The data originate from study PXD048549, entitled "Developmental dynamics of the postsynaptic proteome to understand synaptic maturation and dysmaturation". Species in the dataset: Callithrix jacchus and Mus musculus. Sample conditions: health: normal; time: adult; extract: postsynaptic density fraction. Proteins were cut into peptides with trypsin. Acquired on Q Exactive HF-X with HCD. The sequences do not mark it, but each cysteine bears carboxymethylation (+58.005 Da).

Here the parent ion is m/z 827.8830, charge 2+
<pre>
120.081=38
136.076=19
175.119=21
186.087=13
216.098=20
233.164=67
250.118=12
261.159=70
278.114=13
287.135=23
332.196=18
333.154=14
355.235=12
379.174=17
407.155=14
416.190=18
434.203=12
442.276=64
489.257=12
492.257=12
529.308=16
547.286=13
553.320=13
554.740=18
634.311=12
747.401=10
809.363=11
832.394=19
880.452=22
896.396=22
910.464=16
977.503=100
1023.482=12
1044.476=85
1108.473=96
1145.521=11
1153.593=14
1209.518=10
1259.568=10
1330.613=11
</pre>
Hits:
1. IFANTPDSGCVLGM[+15.9949]R | 0.99
Error: +1.4 ppm
Share of listed intensity explained: 61%
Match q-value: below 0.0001
Explained peaks: F immonium (120.081), y1 (175.119), int. AN (186.087), int. NT (216.098), a2 (233.164), b2 (261.159), int. ANT (287.135), b3 (332.196), int. FAN (333.154), y3 (379.174), int. FANT (434.203), y4 (492.257), b5 (547.286), y10(2+) (554.740), y7 (809.363), y8-CH4SO (832.394), y8 (896.396), y10-CH4SO (1044.476), y10 (1108.473), y11-CH4SO (1145.521), y11 (1209.518), b12-NH3 (1259.568)